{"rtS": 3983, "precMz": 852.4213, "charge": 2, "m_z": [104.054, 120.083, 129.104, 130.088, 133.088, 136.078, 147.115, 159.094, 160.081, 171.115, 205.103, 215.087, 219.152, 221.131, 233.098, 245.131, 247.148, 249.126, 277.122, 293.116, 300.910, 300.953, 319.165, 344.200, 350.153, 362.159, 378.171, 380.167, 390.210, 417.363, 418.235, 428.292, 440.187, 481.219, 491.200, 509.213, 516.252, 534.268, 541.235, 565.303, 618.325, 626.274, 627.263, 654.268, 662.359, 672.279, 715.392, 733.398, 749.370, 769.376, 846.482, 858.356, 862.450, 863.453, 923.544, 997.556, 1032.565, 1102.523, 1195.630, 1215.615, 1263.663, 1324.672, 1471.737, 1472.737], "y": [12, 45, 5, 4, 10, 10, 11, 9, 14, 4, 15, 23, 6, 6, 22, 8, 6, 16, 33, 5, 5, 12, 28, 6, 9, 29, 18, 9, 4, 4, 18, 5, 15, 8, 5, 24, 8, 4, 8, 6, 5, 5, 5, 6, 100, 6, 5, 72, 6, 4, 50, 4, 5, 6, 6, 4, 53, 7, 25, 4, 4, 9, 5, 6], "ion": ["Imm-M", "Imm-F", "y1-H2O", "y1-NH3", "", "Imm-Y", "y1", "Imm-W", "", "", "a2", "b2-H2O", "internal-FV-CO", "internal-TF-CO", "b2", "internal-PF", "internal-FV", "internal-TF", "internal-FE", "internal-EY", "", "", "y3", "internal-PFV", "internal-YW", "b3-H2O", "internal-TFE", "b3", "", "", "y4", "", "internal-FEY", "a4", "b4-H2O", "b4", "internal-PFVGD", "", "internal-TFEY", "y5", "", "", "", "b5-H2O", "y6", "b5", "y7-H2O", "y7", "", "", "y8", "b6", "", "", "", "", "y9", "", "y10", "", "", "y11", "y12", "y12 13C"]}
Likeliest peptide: MTFEYWLAPFVGDK, probability 0.99
Modified residues: none
Molecular formula: C83H114N16O21S
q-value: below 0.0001

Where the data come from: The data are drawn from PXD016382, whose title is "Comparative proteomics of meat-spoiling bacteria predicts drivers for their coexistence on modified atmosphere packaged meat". The proteins were cleaved with trypsin. Instrument = Q Exactive HF-X; fragmentation = HCD.